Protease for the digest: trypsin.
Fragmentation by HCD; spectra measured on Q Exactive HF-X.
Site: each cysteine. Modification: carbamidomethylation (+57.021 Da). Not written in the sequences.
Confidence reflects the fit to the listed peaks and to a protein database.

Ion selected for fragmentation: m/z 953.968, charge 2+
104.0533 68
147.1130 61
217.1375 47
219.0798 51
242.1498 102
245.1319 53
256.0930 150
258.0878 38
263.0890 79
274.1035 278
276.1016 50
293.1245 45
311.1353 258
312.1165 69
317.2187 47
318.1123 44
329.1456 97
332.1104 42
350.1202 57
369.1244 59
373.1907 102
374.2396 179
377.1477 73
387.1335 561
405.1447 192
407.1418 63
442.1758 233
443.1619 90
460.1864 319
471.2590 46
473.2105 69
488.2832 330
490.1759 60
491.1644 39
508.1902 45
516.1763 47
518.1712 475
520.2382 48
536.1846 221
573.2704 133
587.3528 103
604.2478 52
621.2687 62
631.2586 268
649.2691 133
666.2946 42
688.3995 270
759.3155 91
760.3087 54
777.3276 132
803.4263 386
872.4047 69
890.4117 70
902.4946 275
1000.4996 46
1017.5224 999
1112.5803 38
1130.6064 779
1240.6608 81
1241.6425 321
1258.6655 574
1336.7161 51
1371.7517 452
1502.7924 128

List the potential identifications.
EGSMMLQIDVDTVNGGLK
ID confidence: very strong

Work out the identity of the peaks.
147.1130 y1, 317.2187 y3, 374.2396 y4, 488.2832 y5, 587.3528 y6, 688.3995 y7, 803.4263 y8, 902.4946 y9, 1017.5224 y10, 1130.6064 y11, 1258.6655 y12, 1371.7517 y13, 1502.7924 y14, 274.1035 b3, 405.1447 b4, 536.1846 b5, 649.2691 b6, 777.3276 b7, 890.4117 b8, 471.2590 y5-NH3, 1000.4996 y10-NH3, 1240.6608 y12-H2O, 1241.6425 y12-NH3, 256.0930 b3-H2O, 387.1335 b4-H2O, 518.1712 b5-H2O, 631.2586 b6-H2O, 759.3155 b7-H2O, 760.3087 b7-NH3, 872.4047 b8-H2O, 377.1477 a4, 508.1902 a5, 217.1375 ML-CO internal, 219.0798 SM internal, 242.1498 LQ internal, 245.1319 ML internal, 263.0890 MM internal, 276.1016 GSM internal, 332.1104 SMM-H2O internal, 350.1202 SMM internal, 373.1907 MLQ internal, 407.1418 GSMM internal, 104.0533 Imm-M